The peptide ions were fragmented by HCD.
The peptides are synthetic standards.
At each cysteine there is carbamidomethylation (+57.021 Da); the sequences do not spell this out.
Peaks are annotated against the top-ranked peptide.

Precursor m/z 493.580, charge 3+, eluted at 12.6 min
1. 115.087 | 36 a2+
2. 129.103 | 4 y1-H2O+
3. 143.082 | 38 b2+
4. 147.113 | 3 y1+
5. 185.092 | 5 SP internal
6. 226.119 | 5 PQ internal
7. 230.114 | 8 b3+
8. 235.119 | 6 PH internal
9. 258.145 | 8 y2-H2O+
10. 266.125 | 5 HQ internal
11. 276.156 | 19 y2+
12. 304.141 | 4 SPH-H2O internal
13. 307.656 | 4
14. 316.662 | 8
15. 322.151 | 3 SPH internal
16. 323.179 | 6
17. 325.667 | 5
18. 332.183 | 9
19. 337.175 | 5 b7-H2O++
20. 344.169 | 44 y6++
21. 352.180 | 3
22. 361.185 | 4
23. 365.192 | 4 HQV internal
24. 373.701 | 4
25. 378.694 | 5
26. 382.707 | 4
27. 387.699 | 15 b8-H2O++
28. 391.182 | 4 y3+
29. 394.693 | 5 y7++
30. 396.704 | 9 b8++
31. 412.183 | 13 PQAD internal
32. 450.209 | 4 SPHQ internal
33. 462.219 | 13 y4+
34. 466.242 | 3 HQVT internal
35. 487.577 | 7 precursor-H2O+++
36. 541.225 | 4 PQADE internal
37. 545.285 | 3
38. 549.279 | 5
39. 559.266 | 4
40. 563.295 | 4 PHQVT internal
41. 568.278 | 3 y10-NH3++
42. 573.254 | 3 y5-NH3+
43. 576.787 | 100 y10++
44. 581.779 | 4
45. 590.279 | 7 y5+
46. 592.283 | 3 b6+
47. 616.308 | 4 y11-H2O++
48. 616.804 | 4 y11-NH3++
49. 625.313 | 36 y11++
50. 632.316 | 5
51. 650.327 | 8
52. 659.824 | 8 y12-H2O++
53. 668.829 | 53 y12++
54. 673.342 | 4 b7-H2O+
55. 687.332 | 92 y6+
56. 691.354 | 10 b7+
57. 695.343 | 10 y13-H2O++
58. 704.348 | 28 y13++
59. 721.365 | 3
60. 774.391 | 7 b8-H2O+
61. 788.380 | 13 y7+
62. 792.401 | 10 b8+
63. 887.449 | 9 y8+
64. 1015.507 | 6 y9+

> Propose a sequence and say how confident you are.
AASPHQVTPQADEK, 99%